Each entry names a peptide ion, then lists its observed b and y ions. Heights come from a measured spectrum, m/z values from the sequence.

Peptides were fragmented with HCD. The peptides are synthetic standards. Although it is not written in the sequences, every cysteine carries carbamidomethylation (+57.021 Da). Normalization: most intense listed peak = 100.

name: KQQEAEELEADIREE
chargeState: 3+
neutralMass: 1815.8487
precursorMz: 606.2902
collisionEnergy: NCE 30
data:
  148.060: 6  # y1
  257.161: 2  # b2
  257.635: 2  # b4++
  277.103: 2  # y2
  331.161: 1  # y5++
  357.674: 6  # b6++
  366.680: 4  # y6++
  385.219: 6  # b3
  422.196: 13  # b7++
  433.204: 24  # y3
  478.738: 7  # b8++
  487.743: 3  # y8++
  514.262: 11  # b4
  543.259: 4  # b9++
  546.288: 66  # y4
  585.299: 19  # b5
  661.315: 57  # y5
  714.342: 33  # b6
  732.352: 89  # y6
  770.884: 6  # b13++
  835.405: 2  # b14++
  843.384: 100  # b7
  861.395: 65  # y7
  956.468: 27  # b8
  974.479: 11  # y8
  1085.511: 7  # b9
  1103.521: 2  # y9
  1271.575: 1  # b11

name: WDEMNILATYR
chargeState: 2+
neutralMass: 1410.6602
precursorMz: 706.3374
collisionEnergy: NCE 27
data:
  175.119: 6  # y1
  302.114: 29  # b2
  338.182: 10  # y2
  431.156: 27  # b3
  439.230: 23  # y3
  510.267: 43  # y4
  562.197: 13  # b4
  623.351: 100  # y5
  676.240: 5  # b5
  736.435: 27  # y6
  789.324: 7  # b6
  850.478: 57  # y7
  981.519: 36  # y8
  1110.561: 53  # y9
  1225.588: 43  # y10

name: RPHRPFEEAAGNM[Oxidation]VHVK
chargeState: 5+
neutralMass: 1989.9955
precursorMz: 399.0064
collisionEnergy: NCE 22
data:
  131.078: 1  # b3+++
  147.113: 9  # y1
  196.114: 1  # b3++
  246.181: 9  # y2
  254.161: 24  # b2
  267.474: 1  # y7+++
  274.164: 2  # b4++
  291.153: 7  # y8+++
  307.500: 14  # b7+++
  314.832: 2  # y9+++
  315.176: 3  # y5++
  350.514: 27  # b8+++
  372.197: 9  # y6++
  374.193: 8  # b9+++
  383.240: 10  # y3
  396.225: 7  # b6++
  400.708: 48  # y7++
  436.226: 46  # y8++
  460.746: 39  # b7++
  471.745: 12  # y9++
  482.234: 1  # y13+++
  482.309: 10  # y4
  525.267: 100  # b8++
  536.266: 1  # y10++
  560.786: 54  # b9++
  596.305: 5  # b10++
  624.815: 4  # b11++
  629.344: 7  # y5
  681.837: 1  # b12++
  743.387: 3  # y6
  800.408: 6  # y7

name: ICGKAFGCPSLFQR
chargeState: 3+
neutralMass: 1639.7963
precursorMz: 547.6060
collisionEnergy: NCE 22
data:
  175.119: 3  # y1
  274.122: 15  # b2
  374.211: 76  # y6++
  447.702: 30  # b8++
  450.246: 17  # y3
  454.226: 6  # y7++
  496.228: 2  # b9++
  530.276: 2  # b5
  539.744: 9  # b10++
  563.330: 14  # y4
  650.362: 12  # y5
  684.348: 92  # y12++
  734.365: 2  # b7
  747.415: 66  # y6
  764.363: 100  # y13++
  894.396: 24  # b8
  907.445: 2  # y7

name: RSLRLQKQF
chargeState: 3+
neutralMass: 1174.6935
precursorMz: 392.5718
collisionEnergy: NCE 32
data:
  166.086: 31  # y1
  244.140: 3  # b2
  257.166: 14  # b4++
  294.145: 1  # y2
  313.708: 6  # b5++
  357.224: 5  # b3
  377.738: 42  # b6++
  441.785: 100  # b7++
  505.815: 20  # b8++
  513.326: 1  # b4
  626.410: 3  # b5
  754.468: 2  # b6

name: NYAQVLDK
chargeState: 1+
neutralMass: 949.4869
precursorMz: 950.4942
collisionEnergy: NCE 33
data:
  147.113: 7  # y1
  262.140: 23  # y2
  278.114: 100  # b2
  349.151: 81  # b3
  375.224: 41  # y3
  474.292: 46  # y4
  477.209: 88  # b4
  576.278: 65  # b5
  602.351: 18  # y5
  673.388: 31  # y6
  689.362: 9  # b6
  836.451: 8  # y7

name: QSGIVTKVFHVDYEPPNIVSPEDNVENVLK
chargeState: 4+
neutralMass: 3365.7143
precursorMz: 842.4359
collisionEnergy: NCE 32
data:
  147.113: 18  # y1
  216.098: 12  # b2
  260.197: 19  # y2
  273.119: 10  # b3
  359.265: 5  # y3
  386.203: 14  # b4
  473.308: 18  # y4
  485.272: 7  # b5
  492.261: 2  # b13+++
  535.275: 3  # b14+++
  549.309: 3  # b10++
  567.626: 20  # b15+++
  578.796: 100  # y10++
  586.320: 3  # b6
  602.351: 23  # y5
  622.312: 33  # y11++
  637.992: 4  # b17+++
  656.356: 6  # b12++
  675.686: 4  # b18+++
  701.419: 7  # y6
  737.888: 5  # b13++
  785.410: 4  # y14++
  802.409: 41  # b14++
  813.483: 3  # b8
  815.462: 15  # y7
  833.936: 7  # y15++
  850.936: 22  # b15++
  851.427: 24  # b23+++
  882.462: 4  # y16++
  899.462: 4  # b16++
  930.489: 23  # y8
  956.484: 59  # b17++
  960.551: 3  # b9
  965.478: 3  # b26+++
  1013.026: 15  # b18++
  1059.532: 14  # y9
  1156.584: 79  # y10
  1243.616: 60  # y11
  1311.706: 3  # b12
  1342.685: 12  # y12
  1603.812: 19  # b14

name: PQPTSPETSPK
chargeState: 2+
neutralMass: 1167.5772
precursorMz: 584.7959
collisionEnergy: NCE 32
data:
  147.113: 4  # y1
  226.119: 67  # b2
  244.166: 7  # y2
  331.198: 5  # y3
  432.245: 3  # y4
  472.240: 10  # y9++
  658.341: 13  # y6
  745.373: 6  # y7
  846.420: 5  # y8
  943.473: 100  # y9

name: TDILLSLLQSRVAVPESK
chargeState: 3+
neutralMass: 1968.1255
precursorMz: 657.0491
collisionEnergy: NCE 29
data:
  147.113: 15  # y1
  217.082: 25  # b2
  234.145: 14  # y2
  330.166: 52  # b3
  443.250: 29  # b4
  460.240: 38  # y4
  486.777: 5  # y9++
  550.807: 9  # y10++
  556.334: 10  # b5
  559.309: 4  # y5
  607.349: 25  # y11++
  620.867: 3  # b11++
  630.346: 12  # y6
  643.366: 6  # b6
  663.891: 18  # y12++
  707.407: 100  # y13++
  763.949: 84  # y14++
  820.491: 58  # y15++
  877.033: 16  # y16++
  934.546: 5  # y17++
  972.547: 10  # y9

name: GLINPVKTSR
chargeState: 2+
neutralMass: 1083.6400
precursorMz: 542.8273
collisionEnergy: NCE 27
data:
  171.113: 10  # b2
  175.119: 5  # y1
  262.151: 2  # y2
  284.197: 20  # b3
  344.211: 16  # y6++
  363.199: 8  # y3
  398.240: 9  # b4
  401.233: 45  # y7++
  457.775: 39  # y8++
  491.294: 8  # y4
  495.293: 1  # b5
  514.317: 6  # y9++
  590.362: 5  # y5
  687.415: 100  # y6
  801.458: 51  # y7
  823.504: 1  # b8
  914.542: 10  # y8

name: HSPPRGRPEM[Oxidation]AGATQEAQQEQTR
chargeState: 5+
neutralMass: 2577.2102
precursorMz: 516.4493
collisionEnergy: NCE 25
data:
  175.119: 3  # y1
  225.098: 3  # b2
  276.167: 7  # y2
  331.167: 4  # y5++
  395.196: 6  # y6++
  404.225: 12  # y3
  430.715: 14  # y7++
  454.223: 12  # b13+++
  487.905: 35  # b14+++
  530.592: 56  # b15+++
  533.268: 26  # y4
  559.265: 1  # y9++
  573.606: 100  # b16+++
  597.285: 23  # b17+++
  639.971: 6  # b18+++
  645.308: 2  # y11++
  645.312: 2  # b12++
  661.326: 41  # y5
  680.831: 3  # b13++
  731.354: 5  # b14++
  789.385: 26  # y6
  795.384: 10  # b15++
  859.905: 7  # b16++
  860.422: 12  # y7
  895.424: 3  # b17++
  989.465: 2  # y8

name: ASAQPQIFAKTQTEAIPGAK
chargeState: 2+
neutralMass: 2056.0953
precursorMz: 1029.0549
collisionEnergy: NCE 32
data:
  159.076: 7  # b2
  218.150: 7  # y2
  275.171: 6  # y3
  358.172: 9  # b4
  372.224: 100  # y4
  485.308: 5  # y5
  685.388: 4  # y7
  843.436: 10  # b8
  843.446: 10  # b16++
  850.473: 23  # y16++
  914.473: 4  # b9
  914.494: 4  # y9
  914.502: 4  # y17++
  1015.542: 11  # y10
  1143.616: 9  # b11
  1143.637: 9  # y11
  1214.674: 9  # y12
  1361.742: 12  # y13
  1602.885: 4  # y15
  1685.886: 10  # b16
  1699.938: 17  # y16

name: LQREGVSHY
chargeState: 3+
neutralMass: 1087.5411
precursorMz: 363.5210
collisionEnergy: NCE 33
data:
  182.081: 36  # y1
  319.140: 100  # y2
  398.251: 7  # b3
  406.172: 40  # y3
  424.206: 31  # y7++
  488.236: 85  # y8++
  562.262: 12  # y5
  584.315: 14  # b5
  691.305: 8  # y6
  770.416: 17  # b7

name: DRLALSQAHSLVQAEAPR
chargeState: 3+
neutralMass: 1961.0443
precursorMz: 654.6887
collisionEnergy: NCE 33
data:
  175.119: 9  # y1
  272.135: 4  # b2
  272.172: 11  # y2
  328.690: 3  # b6++
  336.177: 1  # y6++
  343.209: 27  # y3
  385.219: 1  # b3
  385.711: 1  # y7++
  392.719: 2  # b7++
  428.238: 4  # b8++
  456.257: 4  # b4
  472.251: 14  # y4
  496.767: 56  # b9++
  540.283: 100  # b10++
  543.289: 31  # y5
  554.299: 27  # y10++
  569.341: 15  # b5
  589.817: 5  # y11++
  596.825: 27  # b11++
  646.359: 27  # b12++
  656.373: 9  # b6
  671.347: 73  # y6
  697.363: 4  # y13++
  710.389: 16  # b13++
  745.907: 7  # b14++
  753.905: 2  # y14++
  770.416: 69  # y7
  784.431: 26  # b7
  789.423: 4  # y15++
  810.429: 10  # b15++
  845.947: 8  # b16++
  845.965: 8  # y16++
  855.468: 83  # b8
  883.500: 47  # y8
  970.532: 87  # y9
  992.527: 5  # b9
  1079.559: 2  # b10
  1107.591: 11  # y10
  1178.628: 2  # y11
  1291.712: 1  # b12